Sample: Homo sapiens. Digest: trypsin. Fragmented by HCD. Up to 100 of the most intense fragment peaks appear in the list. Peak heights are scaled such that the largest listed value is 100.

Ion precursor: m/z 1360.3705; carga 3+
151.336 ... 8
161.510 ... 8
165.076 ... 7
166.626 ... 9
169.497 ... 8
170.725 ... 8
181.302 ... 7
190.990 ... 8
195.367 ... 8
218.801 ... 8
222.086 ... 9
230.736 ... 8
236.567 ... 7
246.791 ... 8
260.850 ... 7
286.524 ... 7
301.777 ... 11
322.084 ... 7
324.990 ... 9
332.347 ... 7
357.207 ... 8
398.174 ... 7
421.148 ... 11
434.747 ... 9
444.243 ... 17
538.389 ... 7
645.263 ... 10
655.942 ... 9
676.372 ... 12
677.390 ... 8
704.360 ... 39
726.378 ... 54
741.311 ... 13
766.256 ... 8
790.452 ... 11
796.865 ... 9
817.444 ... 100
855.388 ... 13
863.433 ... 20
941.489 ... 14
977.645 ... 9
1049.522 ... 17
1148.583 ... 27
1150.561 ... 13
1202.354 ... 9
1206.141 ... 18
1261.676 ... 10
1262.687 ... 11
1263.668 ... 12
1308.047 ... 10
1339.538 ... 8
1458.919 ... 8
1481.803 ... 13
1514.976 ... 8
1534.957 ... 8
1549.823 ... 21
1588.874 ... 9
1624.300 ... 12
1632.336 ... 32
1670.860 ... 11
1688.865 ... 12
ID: DKAEFILPN[Deamidated]GQEVDLPISYLTSVSSLIVWHPANPAEK, probability 0.75; alternatively DKAEFILPNGQ[Deamidated]EVDLPISYLTSVSSLIVWHPANPAEK, probability 0.10
Protein match: Microtubule-associated protein 1B (MAP1B, P46821); Protein positions: 447-483; Taxon: Homo sapiens; Neutral mass: 4078.090 Da
Annotated peaks for the leading candidate: 817.44 = b7, 726.38 = y7, 704.36 = b6, 1148.58 = y10, 863.43 = y8, 1049.52 = y9, 444.24 = y4, 1262.69 = y11+i, 1261.68 = y11